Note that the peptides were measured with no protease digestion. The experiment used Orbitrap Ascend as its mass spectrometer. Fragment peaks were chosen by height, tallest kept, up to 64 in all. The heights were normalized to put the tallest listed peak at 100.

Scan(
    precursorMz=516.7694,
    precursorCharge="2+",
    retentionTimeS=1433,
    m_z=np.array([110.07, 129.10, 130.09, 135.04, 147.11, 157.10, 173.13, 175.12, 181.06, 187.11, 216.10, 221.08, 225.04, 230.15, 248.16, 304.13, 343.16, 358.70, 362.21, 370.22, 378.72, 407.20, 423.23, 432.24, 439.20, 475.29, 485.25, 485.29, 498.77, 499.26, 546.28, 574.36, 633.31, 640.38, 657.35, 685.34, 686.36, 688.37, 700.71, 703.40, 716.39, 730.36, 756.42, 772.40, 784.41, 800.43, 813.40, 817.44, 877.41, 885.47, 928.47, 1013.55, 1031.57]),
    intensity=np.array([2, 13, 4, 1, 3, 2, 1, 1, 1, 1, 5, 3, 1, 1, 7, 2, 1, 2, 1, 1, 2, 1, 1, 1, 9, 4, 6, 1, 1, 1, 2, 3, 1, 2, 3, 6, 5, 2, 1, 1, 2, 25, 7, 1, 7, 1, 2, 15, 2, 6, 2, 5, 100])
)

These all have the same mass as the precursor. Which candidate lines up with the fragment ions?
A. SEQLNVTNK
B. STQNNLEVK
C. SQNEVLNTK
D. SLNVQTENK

Chosen: C (SQNEVLNTK). The number of matched b and y ions is 3 for A, 3 for B, 8 for C and 2 for D.

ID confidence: 0.99
Labelled peaks: 147.11: y1 +K, 248.16: y2 +T, 362.21: y3 +N, 475.29: y4 +L, 574.36: y5 +V, 703.40: y6 +E, 817.44: y7 +N, 216.10: b2 +SQ, 129.10: y1-H2O, 130.09: y1-NH3, 230.15: y2-H2O, 928.47: y8-NH3
Probable co-eluting peptide: GVM(+15.99)PSHFSR, charge 2, m/z 517.25; its peaks: 157.10: b2, 175.12: y1, 304.13: b3, 546.28: y4, 633.31: y5, 730.36: y6